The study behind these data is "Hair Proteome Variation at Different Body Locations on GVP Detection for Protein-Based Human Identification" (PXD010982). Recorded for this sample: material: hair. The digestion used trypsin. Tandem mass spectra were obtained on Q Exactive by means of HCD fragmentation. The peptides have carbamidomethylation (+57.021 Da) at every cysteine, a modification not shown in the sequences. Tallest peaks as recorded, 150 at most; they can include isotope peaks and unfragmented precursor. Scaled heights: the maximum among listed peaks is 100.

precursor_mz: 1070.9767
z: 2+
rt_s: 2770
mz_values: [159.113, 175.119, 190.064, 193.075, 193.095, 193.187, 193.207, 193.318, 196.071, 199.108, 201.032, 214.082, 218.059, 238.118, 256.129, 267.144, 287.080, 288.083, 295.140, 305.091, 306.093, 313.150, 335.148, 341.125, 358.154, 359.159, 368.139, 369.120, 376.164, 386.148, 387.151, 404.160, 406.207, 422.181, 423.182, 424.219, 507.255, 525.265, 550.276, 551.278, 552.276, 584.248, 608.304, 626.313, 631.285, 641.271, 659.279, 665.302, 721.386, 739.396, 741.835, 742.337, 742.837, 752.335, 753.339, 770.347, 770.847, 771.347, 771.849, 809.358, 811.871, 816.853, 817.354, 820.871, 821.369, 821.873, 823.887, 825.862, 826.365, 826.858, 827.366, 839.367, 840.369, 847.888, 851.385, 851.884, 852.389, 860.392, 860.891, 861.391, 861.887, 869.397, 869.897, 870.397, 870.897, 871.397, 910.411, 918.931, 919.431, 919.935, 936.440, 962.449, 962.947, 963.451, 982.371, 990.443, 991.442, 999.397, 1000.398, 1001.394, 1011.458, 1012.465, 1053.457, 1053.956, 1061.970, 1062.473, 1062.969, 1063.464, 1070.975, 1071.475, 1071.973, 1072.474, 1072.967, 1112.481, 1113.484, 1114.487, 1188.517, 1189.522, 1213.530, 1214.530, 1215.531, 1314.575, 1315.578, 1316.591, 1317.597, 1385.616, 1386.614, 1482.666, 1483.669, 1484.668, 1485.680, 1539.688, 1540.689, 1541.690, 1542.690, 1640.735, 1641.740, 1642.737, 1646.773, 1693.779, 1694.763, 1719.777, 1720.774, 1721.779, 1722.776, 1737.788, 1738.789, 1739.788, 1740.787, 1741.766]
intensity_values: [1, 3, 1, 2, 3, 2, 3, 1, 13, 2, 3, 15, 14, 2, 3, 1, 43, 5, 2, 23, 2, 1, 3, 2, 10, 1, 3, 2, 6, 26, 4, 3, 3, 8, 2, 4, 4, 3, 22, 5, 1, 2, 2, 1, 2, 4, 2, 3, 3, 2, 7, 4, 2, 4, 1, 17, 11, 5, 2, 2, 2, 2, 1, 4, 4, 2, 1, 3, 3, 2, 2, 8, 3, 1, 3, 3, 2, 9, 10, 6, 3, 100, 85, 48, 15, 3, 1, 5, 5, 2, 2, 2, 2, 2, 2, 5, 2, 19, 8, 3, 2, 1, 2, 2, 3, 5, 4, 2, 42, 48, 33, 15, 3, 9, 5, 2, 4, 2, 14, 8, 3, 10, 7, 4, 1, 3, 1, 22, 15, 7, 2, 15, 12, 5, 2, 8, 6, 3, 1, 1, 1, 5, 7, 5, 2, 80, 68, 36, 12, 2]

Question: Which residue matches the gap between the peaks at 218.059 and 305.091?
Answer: A residue mass of 87.032, that of serine (S), matches the observed gap of 87.032.

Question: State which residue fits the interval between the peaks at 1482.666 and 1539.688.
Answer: Observed difference: 57.022. Matching residue: glycine (G). Residue mass: 57.021.

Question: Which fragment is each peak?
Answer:
175.119 y1
335.148 y2
422.181 y3
550.276 y4
665.302 y5
752.335 y6
839.367 y7
999.397 y8
1112.481 y9
1213.530 y10
1314.575 y11
1385.616 y12
1482.666 y13
741.835 y13 2+
1539.688 y14
770.347 y14 2+
1640.735 y15
820.871 y15 2+
1737.788 y16
869.397 y16 2+
918.931 y17 2+
962.449 y18 2+
218.059 b2
305.091 b3
404.160 b4
659.279 b7
1719.777 b17
860.392 b17 2+
982.371 y8-NH3
811.871 y15-H2O 2+
1720.774 y16-NH3
287.080 b3-H2O
386.148 b4-H2O
584.248 b6-H2O
641.271 b7-H2O
809.358 b9-H2O
910.411 b10-H2O
1011.458 b11-H2O
851.385 b17-H2O 2+
190.064 a2
376.164 a4
631.285 a7
1061.970 precursor-H2O 2+
1070.975 precursor 2+
199.108 internal PT
238.118 internal PTG-H2O
256.129 internal PTG
424.219 internal PTGPA
525.265 internal PTGPAT
288.083 b3-H2O 13C
306.093 b3 13C
387.151 b4-H2O 13C
423.182 y3 13C
551.278 y4 13C
552.276 y4 13C2
742.337 y13 2+ 13C
742.837 y13 2+ 13C2
753.339 y6 13C
770.847 y14 2+ 13C
771.347 y14 2+ 13C2
771.849 y14 2+ 13C3
821.369 y15 2+ 13C
821.873 y15 2+ 13C2
840.369 y7 13C
851.884 b17-H2O 2+ 13C
852.389 b17-H2O 2+ 13C2
860.891 b17 2+ 13C
861.391 b17 2+ 13C2
861.887 b17 2+ 13C3
869.897 y16 2+ 13C
870.397 y16 2+ 13C2
870.897 y16 2+ 13C3
919.431 y17 2+ 13C
919.935 y17 2+ 13C2
962.947 y18 2+ 13C
963.451 y18 2+ 13C2
1000.398 y8 13C
1001.394 y8 13C2
1012.465 b11-H2O 13C
1062.473 precursor-H2O 2+ 13C
1062.969 precursor-H2O 2+ 13C2
1063.464 precursor-H2O 2+ 13C3
1071.475 precursor 2+ 13C
1071.973 precursor 2+ 13C2
1072.474 precursor 2+ 13C3
1113.484 y9 13C
1114.487 y9 13C2
1214.530 y10 13C
1215.531 y10 13C2
1315.578 y11 13C
1316.591 y11 13C2
1317.597 y11 13C3
1386.614 y12 13C
1483.669 y13 13C
1484.668 y13 13C2
1485.680 y13 13C3
1540.689 y14 13C
1541.690 y14 13C2
1542.690 y14 13C3
1641.740 y15 13C
1642.737 y15 13C2
1721.779 y16-NH3 13C
1722.776 y16-NH3 13C2
1738.789 y16 13C
1739.788 y16 13C2
1740.787 y16 13C3

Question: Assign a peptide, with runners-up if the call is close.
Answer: GCSVPTGPATTICSSDKSCR (99%)

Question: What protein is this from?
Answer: Keratin-associated protein 3-3 (KRTAP3-3, Q9BYR6), residues 8 to 27.

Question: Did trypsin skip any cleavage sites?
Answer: 1 altogether: after K17.

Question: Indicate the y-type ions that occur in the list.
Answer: y1, y2, y3, y4, y5, y6, y7, y8, y9, y10, y11, y12, y13, y14, y15, y16, y17 and y18.

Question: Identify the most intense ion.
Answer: The signal at m/z 869.397 corresponds to y16 2+, namely the last 16 residues (PTGPATTICSSDKSCR), charge 2+.